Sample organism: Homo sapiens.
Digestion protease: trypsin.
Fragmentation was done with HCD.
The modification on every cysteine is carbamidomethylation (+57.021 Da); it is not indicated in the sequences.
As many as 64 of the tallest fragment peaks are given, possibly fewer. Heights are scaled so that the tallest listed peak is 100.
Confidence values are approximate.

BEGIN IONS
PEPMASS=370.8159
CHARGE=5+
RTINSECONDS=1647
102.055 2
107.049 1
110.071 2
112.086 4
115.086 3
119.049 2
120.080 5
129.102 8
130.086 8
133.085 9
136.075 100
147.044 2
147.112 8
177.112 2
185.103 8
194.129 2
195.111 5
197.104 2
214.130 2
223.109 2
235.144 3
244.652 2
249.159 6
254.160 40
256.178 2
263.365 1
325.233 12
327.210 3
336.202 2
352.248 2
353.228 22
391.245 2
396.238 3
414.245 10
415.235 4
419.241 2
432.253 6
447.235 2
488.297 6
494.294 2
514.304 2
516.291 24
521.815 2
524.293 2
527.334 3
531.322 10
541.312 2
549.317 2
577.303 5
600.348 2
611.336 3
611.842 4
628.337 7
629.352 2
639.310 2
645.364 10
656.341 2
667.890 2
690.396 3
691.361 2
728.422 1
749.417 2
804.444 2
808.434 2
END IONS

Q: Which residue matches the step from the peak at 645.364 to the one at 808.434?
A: For a gap of 163.070, the match is tyrosine (Y), with residue mass 163.063.

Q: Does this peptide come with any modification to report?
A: None.

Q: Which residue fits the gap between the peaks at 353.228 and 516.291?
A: It works out to 163.063, which fits tyrosine (Y) (residue mass 163.063).

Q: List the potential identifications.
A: PRVYIGRLSYNVREK
Confidence in the match: 99%

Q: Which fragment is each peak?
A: 102.055 -> immonium E | 112.086 -> immonium R-NH3 | 129.102 -> y1-H2O | 130.086 -> y1-NH3 | 136.075 -> immonium Y | 147.112 -> y1 | 214.130 -> int. GR | 254.160 -> b2 | 256.178 -> int. RV | 325.233 -> a3 | 327.210 -> int. IGR | 336.202 -> b3-NH3 | 353.228 -> b3 | 414.245 -> y3-H2O | 419.241 -> int. RVY | 432.253 -> y3 | 488.297 -> a4 | 516.291 -> b4 | 521.815 -> b9^2 | 531.322 -> y4 | 611.336 -> y10^2 | 611.842 -> y10^2 13C | 628.337 -> y5-NH3 | 645.364 -> y5 | 749.417 -> y12^2 | 808.434 -> y6